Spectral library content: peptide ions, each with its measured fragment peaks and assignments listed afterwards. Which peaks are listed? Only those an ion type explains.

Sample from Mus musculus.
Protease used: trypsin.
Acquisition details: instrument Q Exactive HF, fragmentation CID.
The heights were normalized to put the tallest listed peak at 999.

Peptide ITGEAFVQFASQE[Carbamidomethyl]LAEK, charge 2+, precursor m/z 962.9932
* 1924.970:999 [precursor]
* 861.428:449 [y7]
* 932.470:357 [y8]
* 646.339:318 [y5]
* 1079.543:291 [y9]
* 1207.600:290 [y10]
* 619.309:282 [b6]
* 718.371:255 [b7]
* 347.196:219 [y3]
* 601.297:160 [b6-H2O]
* 774.399:156 [y6]
* 401.205:154 [b4]
* 1062.523:125 [y9-NH3]
* 846.423:110 [b8]
* 472.240:94 [b5]
* 591.313:92 [a6]
* 460.275:86 [y4]
* 906.451:83 [y16(2+)]
* 454.226:80 [b5-H2O]
* 359.158:62 [internal TGEA]
* 1453.759:54 [y12]
* 444.245:53 [a5]
* 855.927:50 [y15(2+)]
* 405.179:45 [internal GEAF]
Confidence: 90%

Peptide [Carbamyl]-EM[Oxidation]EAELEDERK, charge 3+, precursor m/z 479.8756
* 676.325:999 [y5]
* 547.279:536 [y4]
* 789.412:431 [y6]
* 918.454:289 [y7]
* 550.761:280 [y9-H2O(2+)]
* 432.253:246 [y3]
* 559.771:156 [y9(2+)]
* 530.219:156 [internal EDER]
* 450.721:148 [y7-H2O(2+)]
* 320.094:128 [b2]
* 658.319:117 [y5-H2O]
* 529.272:76 [y4-H2O]
Confidence: 90%